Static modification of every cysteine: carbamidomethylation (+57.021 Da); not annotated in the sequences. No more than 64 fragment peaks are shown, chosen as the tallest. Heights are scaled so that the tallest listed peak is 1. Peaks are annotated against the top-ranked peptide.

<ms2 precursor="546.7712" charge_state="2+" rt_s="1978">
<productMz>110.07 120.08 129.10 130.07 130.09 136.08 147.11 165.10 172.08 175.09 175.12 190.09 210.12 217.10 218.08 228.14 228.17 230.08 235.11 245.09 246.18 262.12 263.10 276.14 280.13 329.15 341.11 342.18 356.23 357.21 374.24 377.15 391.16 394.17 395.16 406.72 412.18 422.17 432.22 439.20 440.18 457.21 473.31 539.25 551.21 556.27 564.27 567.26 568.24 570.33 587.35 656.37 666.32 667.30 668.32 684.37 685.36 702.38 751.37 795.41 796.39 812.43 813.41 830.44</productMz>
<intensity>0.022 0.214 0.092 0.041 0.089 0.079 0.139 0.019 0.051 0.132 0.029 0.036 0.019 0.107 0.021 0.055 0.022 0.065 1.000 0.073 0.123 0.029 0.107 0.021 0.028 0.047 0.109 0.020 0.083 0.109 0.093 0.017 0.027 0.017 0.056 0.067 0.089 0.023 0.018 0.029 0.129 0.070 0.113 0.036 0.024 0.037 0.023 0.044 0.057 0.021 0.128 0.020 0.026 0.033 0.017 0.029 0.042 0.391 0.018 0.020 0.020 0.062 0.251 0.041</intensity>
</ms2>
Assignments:
  120.08 immonium F
  129.10 y1-H2O
  130.09 y1-NH3
  147.11 y1
  228.14 int VQ
  228.17 y2-H2O
  230.08 int N(deam)N
  235.11 a2
  245.09 b2-H2O
  246.18 y2
  263.10 b2
  276.14 int FQ
  329.15 int N(deam)NV
  342.18 int NVQ
  356.23 y3-H2O
  357.21 y3-NH3
  374.24 y3
  391.16 b3
  457.21 int QN(deam)NV
  473.31 y4
  570.33 y5-NH3
  587.35 y5
  685.36 y6-NH3
  702.38 y6
  813.41 y7-NH3
  830.44 y7
Peptide call: DFQN(deam)NVQVK
How sure: 0.98
Alternatives: -
Modifications: deamidation on N4 | Elemental formula: C47H73N13O17 | Calculated monoisotopic mass: 1091.5247 Da | Backbone bonds with an ion: 7 of 8 | Taxon: Homo sapiens

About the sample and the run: The sample under study is from Homo sapiens. Acquired with HCD fragmentation.